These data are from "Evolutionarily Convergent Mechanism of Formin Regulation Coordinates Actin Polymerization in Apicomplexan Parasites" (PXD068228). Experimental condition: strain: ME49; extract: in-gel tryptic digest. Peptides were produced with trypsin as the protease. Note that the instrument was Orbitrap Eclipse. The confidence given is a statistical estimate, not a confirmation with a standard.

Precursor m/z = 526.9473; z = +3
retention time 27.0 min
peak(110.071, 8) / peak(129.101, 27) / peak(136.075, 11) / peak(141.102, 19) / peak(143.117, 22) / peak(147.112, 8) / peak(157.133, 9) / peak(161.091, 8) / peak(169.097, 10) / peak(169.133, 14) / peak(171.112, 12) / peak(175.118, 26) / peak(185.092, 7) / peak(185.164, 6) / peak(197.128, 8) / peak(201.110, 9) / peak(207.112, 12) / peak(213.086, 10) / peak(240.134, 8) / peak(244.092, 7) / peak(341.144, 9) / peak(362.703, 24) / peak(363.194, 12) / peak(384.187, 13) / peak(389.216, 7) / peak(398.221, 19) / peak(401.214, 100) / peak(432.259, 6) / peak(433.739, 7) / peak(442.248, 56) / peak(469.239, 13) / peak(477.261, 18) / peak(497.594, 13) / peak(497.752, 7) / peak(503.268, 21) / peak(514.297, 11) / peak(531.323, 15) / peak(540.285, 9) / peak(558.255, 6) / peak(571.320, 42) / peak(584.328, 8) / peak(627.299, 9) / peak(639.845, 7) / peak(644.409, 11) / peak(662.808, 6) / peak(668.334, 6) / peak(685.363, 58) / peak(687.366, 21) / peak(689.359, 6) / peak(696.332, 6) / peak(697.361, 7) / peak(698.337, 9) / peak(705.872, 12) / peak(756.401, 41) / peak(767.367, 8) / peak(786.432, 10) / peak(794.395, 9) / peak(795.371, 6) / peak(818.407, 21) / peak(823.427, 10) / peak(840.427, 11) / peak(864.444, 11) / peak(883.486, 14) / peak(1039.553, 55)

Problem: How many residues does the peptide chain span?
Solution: A total of 15 residues.

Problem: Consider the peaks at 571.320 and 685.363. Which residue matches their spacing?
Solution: The residue matching the gap of 114.043 is asparagine (N), residue mass 114.043.

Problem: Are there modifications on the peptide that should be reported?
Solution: No modifications to list.

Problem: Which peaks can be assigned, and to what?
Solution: 175.118: y1 +R | 401.214: y3 +PE | 201.110: y3 2+ | 514.297: y4 +L | 571.320: y5 +G | 685.363: y6 +N | 756.401: y7 +A | 1039.553: y10 +PSV | 584.328: y11 2+ +K | 705.872: y13 2+ +DQ | 503.268: y14 3+ +P | 169.097: b2 +AP | 823.427: b8 | 384.187: y3-NH3 | 668.334: y6-NH3 | 639.845: y12-NH3 2+ | 697.361: y13-NH3 2+ | 141.102: a2 | 143.117: int(VA-CO) | 171.112: int(VA) | 185.092: int(PS) | 213.086: int(PD) | 244.092: int(DQ) | 341.144: int(PDQ) | 469.239: int(PDQK)

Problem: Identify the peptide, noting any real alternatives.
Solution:
#1 APDQKPSVANGLPER, probability 0.99